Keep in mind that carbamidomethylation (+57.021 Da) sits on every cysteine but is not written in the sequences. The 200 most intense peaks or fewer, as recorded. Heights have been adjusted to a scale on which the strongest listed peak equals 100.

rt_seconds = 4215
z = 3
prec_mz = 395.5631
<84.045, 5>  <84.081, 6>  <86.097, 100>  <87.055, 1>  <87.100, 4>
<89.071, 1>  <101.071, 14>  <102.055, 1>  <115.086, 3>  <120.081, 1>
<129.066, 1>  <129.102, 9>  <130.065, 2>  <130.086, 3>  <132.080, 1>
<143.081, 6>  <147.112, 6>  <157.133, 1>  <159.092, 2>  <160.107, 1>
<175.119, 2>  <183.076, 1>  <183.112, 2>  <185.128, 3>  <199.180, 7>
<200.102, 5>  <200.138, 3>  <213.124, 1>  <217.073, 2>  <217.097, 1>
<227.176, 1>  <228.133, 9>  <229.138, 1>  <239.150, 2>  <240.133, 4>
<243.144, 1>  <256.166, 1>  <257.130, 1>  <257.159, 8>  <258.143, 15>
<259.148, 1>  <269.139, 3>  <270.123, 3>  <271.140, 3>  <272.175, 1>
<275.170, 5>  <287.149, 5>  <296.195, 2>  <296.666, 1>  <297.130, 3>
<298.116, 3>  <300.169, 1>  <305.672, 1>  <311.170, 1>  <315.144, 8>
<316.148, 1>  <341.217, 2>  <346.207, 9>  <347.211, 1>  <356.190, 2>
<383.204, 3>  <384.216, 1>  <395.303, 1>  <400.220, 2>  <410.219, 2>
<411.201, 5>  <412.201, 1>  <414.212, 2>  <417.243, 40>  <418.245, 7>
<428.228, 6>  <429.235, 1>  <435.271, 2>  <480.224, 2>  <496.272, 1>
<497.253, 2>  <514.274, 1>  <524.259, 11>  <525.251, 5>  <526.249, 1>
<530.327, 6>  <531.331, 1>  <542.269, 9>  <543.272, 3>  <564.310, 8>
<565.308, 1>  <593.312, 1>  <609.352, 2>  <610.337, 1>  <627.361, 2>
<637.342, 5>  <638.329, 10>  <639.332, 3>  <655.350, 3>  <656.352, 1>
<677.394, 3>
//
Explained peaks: [(147.112, "y(1) +K"), (275.170, "y(2) +Q"), (346.207, "y(3) +A"), (417.243, "y(4) +A"), (530.327, "y(5) +I"), (315.144, "b(2) +QW"), (428.228, "b(3) +I"), (542.269, "b(4) +N"), (655.350, "b(5) +I"), (129.102, "y(1)-H2O"), (130.086, "y(1)-NH3"), (257.159, "y(2)-H2O"), (258.143, "y(2)-NH3"), (400.220, "y(4)-NH3"), (297.130, "b(2)-H2O"), (298.116, "b(2)-NH3"), (410.219, "b(3)-H2O"), (411.201, "b(3)-NH3"), (524.259, "b(4)-H2O"), (637.342, "b(5)-H2O"), (638.329, "b(5)-NH3"), (101.071, "a(1)"), (287.149, "a(2)"), (514.274, "a(4)"), (627.361, "a(5)"), (115.086, "internal-AA-CO"), (143.081, "internal-AA"), (157.133, "internal-IA-CO"), (185.128, "internal-IA"), (199.180, "internal-II-CO"), (200.102, "internal-AQ"), (200.138, "internal-IN-CO"), (227.176, "internal-II"), (228.133, "internal-IN"), (256.166, "internal-IAA"), (271.140, "internal-AAQ"), (272.175, "internal-WI-CO"), (300.169, "internal-WI"), (341.217, "internal-INI"), (414.212, "internal-WIN"), (84.045, "imm(Q-NH3)"), (84.081, "imm(K-NH3)"), (86.097, "imm(L/I)"), (87.055, "imm(N)"), (159.092, "imm(W)"), (87.100, "imm(L/I) iso1"), (229.138, "internal-IN iso1"), (259.148, "y(2)-NH3 iso1"), (316.148, "b(2) iso1"), (347.211, "y(3) iso1"), (412.201, "b(3)-NH3 iso1"), (418.245, "y(4) iso1"), (429.235, "b(3) iso1"), (531.331, "y(5) iso1"), (543.272, "b(4) iso1"), (639.332, "b(5)-NH3 iso1"), (656.352, "b(5) iso1")]
Top hit: QWINIIAAQK (firm)
Molecular formula: C55H89N15O14 | Calculated mass: 1183.6713 Da | Error: -3.3 ppm | Intensity explained: 85% | Backbone bonds with an ion: 8 of 9 | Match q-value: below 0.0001 | Measured neutral mass: 1183.667 Da | Residues the ladder does not order: Q1-W2

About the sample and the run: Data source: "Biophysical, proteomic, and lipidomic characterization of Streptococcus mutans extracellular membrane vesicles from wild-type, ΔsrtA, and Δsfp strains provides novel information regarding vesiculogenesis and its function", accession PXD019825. The sample derives from Streptococcus mutans serotype C. Sample details: material: cytoplasmic membrane; medium: Terleckyj defined medium; genotype: srtA deletion. Digestion enzyme: trypsin. Instrument used: Q Exactive HF.